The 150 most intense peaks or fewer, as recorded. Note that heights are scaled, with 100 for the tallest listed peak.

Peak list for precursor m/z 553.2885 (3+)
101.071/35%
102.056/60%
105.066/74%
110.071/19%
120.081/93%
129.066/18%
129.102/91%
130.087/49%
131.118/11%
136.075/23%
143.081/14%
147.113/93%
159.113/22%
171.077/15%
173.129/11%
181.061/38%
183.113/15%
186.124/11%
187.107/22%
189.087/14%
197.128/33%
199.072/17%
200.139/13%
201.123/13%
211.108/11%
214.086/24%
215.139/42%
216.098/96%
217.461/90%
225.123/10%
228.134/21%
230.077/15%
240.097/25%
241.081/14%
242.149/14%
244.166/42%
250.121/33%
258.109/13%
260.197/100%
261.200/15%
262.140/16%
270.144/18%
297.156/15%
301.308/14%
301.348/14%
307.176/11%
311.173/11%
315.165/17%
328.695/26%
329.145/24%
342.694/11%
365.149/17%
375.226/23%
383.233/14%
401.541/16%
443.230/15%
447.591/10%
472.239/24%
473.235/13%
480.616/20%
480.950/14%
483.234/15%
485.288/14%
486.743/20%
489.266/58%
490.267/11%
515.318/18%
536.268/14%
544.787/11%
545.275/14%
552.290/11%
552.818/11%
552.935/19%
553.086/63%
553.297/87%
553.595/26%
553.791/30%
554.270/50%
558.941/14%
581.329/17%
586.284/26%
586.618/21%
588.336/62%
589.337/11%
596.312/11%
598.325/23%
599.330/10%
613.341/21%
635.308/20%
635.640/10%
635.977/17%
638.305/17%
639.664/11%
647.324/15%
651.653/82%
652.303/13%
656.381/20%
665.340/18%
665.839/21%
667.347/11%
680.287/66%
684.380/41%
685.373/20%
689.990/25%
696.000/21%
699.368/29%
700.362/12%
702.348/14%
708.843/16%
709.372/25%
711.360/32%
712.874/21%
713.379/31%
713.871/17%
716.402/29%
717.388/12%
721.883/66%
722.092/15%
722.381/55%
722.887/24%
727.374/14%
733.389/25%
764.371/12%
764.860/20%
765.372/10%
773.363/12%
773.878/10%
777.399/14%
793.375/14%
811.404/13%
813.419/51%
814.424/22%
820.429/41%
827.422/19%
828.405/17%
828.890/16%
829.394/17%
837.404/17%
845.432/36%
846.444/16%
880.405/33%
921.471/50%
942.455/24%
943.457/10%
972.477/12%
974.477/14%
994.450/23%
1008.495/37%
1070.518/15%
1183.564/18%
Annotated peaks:
147.113	y1
260.197	y2
375.226	y3
489.266	y4
588.336	y5
716.402	y6
845.432	y7
974.477	y8
665.340	y11++
721.883	y12++
216.098	b2
485.288	b4
613.341	b5
307.176	b5++
684.380	b6
342.694	b6++
813.419	b7
942.455	b8
1070.518	b9
129.102	y1-H2O
130.087	y1-NH3
472.239	y4-NH3
699.368	y6-NH3
827.422	y7-H2O
828.405	y7-NH3
712.874	y12-H2O++
713.379	y12-NH3++
777.399	y13-NH3++
199.072	b2-NH3
311.173	b3-H2O
596.312	b5-NH3
667.347	b6-NH3
656.381	a6
329.145	int QAE
101.071	imm(Q)
102.056	imm(E)
261.200	y2 isotope
490.267	y4 isotope
589.337	y5 isotope
665.839	y11++ isotope
722.381	y12++ isotope
722.887	y12++ 2nd isotope
814.424	b7 isotope
943.457	b8 isotope
Candidates, best first:
1. SQLRQAEEQVNDLK - 0.99
Modifications: none
Formula: C68H116N22O26
Monoisotopic mass: 1656.8431 Da
Explained intensity: 37%
Bond coverage: 12 of 13
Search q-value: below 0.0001
Organism: Mus musculus
Neutral mass: 1656.844 Da
Order taken from the database: S1-Q2

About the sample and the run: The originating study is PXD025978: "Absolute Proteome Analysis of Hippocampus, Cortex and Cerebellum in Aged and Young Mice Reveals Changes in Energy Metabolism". Origin (species): Mus musculus. Experimental condition: strain: C57BL/10J; extract: SDS lysate, MED FASP LysC and trypsin digest. Proteins were digested with trypsin. Run on Q Exactive HF, fragmented with HCD.